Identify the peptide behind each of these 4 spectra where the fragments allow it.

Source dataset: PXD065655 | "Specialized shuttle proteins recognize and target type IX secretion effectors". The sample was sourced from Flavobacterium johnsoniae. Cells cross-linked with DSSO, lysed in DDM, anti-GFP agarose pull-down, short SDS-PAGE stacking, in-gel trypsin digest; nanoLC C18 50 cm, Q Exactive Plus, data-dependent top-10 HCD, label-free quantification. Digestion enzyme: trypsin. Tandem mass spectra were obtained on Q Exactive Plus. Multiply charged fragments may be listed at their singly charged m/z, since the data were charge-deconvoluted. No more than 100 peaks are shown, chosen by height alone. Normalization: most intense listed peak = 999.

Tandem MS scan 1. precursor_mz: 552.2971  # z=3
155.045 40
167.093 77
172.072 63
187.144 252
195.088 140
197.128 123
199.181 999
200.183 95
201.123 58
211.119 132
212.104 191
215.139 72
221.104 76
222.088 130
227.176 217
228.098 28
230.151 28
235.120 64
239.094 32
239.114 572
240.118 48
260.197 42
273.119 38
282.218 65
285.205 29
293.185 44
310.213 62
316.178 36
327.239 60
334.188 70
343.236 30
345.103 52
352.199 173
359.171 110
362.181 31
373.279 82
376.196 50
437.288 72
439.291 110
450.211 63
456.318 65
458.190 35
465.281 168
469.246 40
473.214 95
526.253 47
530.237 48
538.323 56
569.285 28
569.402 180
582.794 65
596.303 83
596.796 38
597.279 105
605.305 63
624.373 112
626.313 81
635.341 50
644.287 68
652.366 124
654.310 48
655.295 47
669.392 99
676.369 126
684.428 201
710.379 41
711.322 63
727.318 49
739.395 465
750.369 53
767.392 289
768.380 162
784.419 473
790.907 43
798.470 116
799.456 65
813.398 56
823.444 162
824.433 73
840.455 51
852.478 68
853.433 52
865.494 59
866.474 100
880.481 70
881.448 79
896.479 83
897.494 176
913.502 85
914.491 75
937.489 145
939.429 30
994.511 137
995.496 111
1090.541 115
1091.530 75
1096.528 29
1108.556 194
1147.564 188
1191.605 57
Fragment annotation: no assignments
Hits: none found

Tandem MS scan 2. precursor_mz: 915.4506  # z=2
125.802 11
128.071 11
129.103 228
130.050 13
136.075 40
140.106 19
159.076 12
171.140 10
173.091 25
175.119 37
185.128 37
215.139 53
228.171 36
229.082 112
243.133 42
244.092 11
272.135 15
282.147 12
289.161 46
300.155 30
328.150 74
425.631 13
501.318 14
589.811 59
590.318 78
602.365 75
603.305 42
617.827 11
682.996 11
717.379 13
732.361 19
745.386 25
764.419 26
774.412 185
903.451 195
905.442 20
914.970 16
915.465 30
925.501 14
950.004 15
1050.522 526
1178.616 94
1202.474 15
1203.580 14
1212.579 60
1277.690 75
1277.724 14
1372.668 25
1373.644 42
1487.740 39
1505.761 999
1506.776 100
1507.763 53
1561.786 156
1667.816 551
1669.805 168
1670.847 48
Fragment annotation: no assignments
Hits: unassigned

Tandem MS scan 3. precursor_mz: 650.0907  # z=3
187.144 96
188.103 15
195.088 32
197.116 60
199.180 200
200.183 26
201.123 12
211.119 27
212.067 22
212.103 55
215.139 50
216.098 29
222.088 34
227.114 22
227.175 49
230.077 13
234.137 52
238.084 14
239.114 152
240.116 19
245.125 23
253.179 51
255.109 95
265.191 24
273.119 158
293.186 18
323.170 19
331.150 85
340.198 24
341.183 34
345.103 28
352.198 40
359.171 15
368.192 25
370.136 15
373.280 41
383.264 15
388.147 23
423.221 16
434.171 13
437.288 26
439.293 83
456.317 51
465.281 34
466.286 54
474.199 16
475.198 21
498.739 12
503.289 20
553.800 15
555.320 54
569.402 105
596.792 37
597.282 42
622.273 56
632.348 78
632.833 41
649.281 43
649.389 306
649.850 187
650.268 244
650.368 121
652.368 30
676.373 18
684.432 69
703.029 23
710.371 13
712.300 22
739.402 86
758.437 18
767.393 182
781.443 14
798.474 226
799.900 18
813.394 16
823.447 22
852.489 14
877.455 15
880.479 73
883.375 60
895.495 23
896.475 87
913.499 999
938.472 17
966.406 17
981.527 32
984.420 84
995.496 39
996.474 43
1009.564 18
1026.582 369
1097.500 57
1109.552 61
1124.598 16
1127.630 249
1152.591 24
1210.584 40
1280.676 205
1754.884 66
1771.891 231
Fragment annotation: no assignments
Hits: no confident match

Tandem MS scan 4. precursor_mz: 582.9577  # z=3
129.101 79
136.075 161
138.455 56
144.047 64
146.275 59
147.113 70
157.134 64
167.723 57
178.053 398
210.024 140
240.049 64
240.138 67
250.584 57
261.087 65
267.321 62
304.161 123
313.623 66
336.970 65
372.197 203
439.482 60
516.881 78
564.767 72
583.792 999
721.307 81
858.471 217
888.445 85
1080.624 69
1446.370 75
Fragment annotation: no assignments
Hits: unidentified